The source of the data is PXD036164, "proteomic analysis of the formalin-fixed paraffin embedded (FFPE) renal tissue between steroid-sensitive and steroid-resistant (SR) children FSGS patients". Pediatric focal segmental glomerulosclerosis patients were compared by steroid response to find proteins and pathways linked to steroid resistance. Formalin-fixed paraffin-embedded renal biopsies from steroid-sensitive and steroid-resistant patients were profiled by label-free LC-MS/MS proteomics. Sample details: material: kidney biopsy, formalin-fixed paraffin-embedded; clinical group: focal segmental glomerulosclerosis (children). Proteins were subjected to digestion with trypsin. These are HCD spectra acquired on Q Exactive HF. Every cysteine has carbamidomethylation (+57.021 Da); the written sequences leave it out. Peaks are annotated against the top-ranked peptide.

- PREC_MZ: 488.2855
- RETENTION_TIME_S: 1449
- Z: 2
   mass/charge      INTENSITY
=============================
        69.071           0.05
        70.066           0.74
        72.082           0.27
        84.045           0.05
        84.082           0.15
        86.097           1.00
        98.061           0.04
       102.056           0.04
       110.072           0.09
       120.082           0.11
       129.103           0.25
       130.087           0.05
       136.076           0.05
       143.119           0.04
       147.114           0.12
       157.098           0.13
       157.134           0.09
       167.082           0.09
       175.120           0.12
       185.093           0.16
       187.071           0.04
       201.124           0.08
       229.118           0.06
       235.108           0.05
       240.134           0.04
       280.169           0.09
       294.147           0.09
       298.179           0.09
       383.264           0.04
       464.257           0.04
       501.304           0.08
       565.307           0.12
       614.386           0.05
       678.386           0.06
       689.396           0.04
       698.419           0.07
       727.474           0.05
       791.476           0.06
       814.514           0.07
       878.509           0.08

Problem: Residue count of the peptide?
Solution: Residues: 9.

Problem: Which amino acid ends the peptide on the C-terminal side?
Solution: The residue is lysine (K).

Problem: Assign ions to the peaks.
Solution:
y1 147.114
y2 294.147
y4 464.257
y5 565.307
y6 678.386
y7 791.476
y8 878.509
b2 185.093
b3 298.179
y1-18 129.103
y1-17 130.087
y5-64 501.304
y7-64 727.474
y8-64 814.514
b2-18 167.082
b3-18 280.169
a2 157.098
int. SL 201.124
immonium P 70.066
immonium K-17 84.082
immonium L/I 86.097

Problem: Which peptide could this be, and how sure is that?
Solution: PSLITGIM[+15.9949]K
Probability correct: 0.99

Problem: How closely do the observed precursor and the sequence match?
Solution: Referenced to the computed m/z of 488.2808, the error is +9.6 ppm.

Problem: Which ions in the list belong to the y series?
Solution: y1, y2, y4, y5, y6, y7 and y8.